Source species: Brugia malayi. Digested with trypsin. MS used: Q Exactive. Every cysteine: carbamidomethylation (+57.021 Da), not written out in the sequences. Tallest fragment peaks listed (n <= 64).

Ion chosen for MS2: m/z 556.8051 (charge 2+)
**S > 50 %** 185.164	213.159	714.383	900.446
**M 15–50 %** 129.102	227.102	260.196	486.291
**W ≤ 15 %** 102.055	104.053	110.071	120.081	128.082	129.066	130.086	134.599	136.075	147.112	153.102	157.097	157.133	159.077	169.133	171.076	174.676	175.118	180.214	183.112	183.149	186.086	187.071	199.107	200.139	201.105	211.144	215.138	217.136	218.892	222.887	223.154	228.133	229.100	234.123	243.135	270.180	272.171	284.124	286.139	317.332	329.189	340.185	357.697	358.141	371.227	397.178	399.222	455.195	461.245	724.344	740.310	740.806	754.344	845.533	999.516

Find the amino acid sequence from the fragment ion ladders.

The precursor, m/z 556.8051 with charge state 2+, has neutral mass 1111.596 Da.

From a start of water plus a proton (19.018), the y ions read from the C-terminal end:
y1 147.112: +128.094 = K
y2 260.196: +113.084 = L/I
y4 486.291: +226.095 = a mass that would fit E + P
y6 714.383: +228.092 = a mass that would fit D + L/I, or E + V, or M + P, or N + N
y ion 900.446: +186.063 = a mass that would fit W, or A + D, or E + G
y ion 999.516: +99.070 = V
Final y -> MH+: 113.09 = L/I

b ladder as read from the N-terminus, with a proton (1.007) as the base:
b2 213.159: +212.152 = a mass that would fit L/I + V
b3 270.180: +57.021 = G
b4 399.222: +129.042 = E

Putting the steps together: LVGE<gap 228.092><gap 226.095>LK. This is not a full sequence. L = Leu or Ile.

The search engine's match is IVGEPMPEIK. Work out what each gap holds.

228.092 Da is PM, whose residues add up to 228.093.
226.095 Da is PE, whose residues add up to 226.095.
The peptide's calculated mass is 1111.595 Da.

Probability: 99%
Labelled peaks: 147.112 y1; 260.196 y2; 486.291 y4; 714.383 y6; 357.697 y6²⁺; 900.446 y8; 999.516 y9; 213.159 b2; 270.180 b3; 399.222 b4; 129.102 y1-H2O; 130.086 y1-NH3; 371.227 y3-H2O; 185.164 a2; 157.097 VG internal; 159.077 GE-CO internal; 187.071 GE internal; 199.107 EP-CO internal; 201.105 PM-CO internal; 215.138 EI-CO internal; 227.102 EP internal; 229.100 PM internal; 243.135 EI internal; 284.124 GEP internal; 286.139 VGE internal; 340.185 PEI internal; 358.141 EPM internal; 455.195 EPMP internal; 102.055 imm E; 104.053 imm M